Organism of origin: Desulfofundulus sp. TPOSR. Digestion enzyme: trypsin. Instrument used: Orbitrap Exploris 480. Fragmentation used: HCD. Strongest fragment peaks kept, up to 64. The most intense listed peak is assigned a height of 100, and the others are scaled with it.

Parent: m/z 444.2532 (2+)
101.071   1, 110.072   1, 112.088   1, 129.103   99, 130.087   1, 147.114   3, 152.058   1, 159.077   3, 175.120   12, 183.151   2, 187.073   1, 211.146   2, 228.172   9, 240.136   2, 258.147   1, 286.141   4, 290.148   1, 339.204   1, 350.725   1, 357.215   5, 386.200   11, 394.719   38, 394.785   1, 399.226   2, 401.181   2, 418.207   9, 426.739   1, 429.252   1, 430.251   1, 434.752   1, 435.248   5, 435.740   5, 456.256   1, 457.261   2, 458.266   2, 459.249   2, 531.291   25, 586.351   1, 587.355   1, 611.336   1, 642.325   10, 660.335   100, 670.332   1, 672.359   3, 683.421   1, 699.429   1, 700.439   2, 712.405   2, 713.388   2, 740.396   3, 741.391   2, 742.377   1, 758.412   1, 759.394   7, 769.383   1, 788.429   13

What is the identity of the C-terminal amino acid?
Arginine, written R.

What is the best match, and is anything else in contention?
1) VKEIQDR 0.99

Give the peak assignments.
y1 at 175.120, y2 at 290.148, y3 at 418.207, y4 at 531.291, y5 at 660.335, y6 at 788.429, y6(2+) at 394.719, b2 at 228.172, b3 at 357.215, b6 at 713.388, y3-NH3 at 401.181, y5-H2O at 642.325, b2-NH3 at 211.146, b3-H2O at 339.204, prec-H2O(2+) at 435.248, prec-NH3(2+) at 435.740, internal KE-H2O at 240.136, internal KE at 258.147, imm Q at 101.071, imm R-NH3 at 112.088

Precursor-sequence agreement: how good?
Since the calculated m/z is 444.2509, the error works out to +5.2 ppm.

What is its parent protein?
YidC/Oxa1 family membrane protein insertase (SAMN02745219_00795, A0A1M6D253, Desulfofundulus thermosubterraneus), residues 64 to 70.